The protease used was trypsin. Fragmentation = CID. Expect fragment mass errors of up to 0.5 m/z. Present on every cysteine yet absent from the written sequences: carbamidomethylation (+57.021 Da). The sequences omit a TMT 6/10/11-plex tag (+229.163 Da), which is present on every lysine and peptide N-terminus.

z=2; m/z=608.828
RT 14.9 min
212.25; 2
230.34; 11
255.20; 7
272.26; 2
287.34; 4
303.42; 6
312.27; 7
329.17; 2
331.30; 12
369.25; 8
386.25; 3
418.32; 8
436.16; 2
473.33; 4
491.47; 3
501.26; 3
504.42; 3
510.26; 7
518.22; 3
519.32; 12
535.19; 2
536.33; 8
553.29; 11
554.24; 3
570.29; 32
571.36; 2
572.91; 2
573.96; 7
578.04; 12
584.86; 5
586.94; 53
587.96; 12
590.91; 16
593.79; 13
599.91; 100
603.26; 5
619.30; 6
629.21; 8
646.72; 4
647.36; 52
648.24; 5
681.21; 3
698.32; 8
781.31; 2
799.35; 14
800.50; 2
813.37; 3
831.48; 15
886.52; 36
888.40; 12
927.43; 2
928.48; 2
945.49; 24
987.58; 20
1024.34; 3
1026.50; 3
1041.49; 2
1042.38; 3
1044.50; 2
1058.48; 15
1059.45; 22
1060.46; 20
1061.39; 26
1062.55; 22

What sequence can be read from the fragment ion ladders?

From precursor m/z 608.828 and charge 2+, the neutral mass comes to 1215.641 Da.

In the y series, reading runs from the C-terminus and begins at water plus a proton (19.018):
y2 272.26: +253.24 = a mass that would fit P + R
y3 329.17: +56.91 = G
y4 386.25: +57.08 = G
y5 473.33: +87.08 = S
y6 570.29: +96.96 = P
y7 698.32: +128.03 = Q
y8 799.35: +101.03 = T
y9 886.52: +87.17 = S
MH+ minus the last y ion: 330.13 = T with the terminal +229.16

b series from the N-terminal end, starting value H+ (1.007):
b1 331.30: +330.29 = T with the terminal +229.16
b2 418.32: +87.02 = S
b3 519.32: +101.00 = T
b4 647.36: +128.04 = Q
b6 831.48: +184.12 = a mass that would fit A + L/I, or P + S
b7 888.40: +56.92 = G
b8 945.49: +57.09 = G
What is left from the last b ion to MH+ less water: 253.15 = a mass that would fit P + R

What the steps support is TSTQPSGG<253.24>; they leave the rest open.

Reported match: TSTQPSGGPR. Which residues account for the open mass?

Gap 253.24 -> PR (253.154)
Peptide mass: 1215.641 Da (calculated).

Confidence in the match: confident
Fragment matches: 272.26 y2, 329.17 y3, 386.25 y4, 473.33 y5, 570.29 y6, 698.32 y7, 799.35 y8, 886.52 y9, 331.30 b1, 418.32 b2, 519.32 b3, 647.36 b4, 831.48 b6, 888.40 b7, 945.49 b8, 255.20 y2-NH3, 369.25 y4-NH3, 553.29 y6-NH3, 781.31 y8-H2O, 501.26 b3-H2O, 629.21 b4-H2O, 813.37 b6-H2O, 927.43 b8-H2O, 619.30 a4, 599.91 precursor-H2O++, 554.24 y6-NH3 13C, 571.36 y6 13C, 648.24 b4 13C, 800.50 y8 13C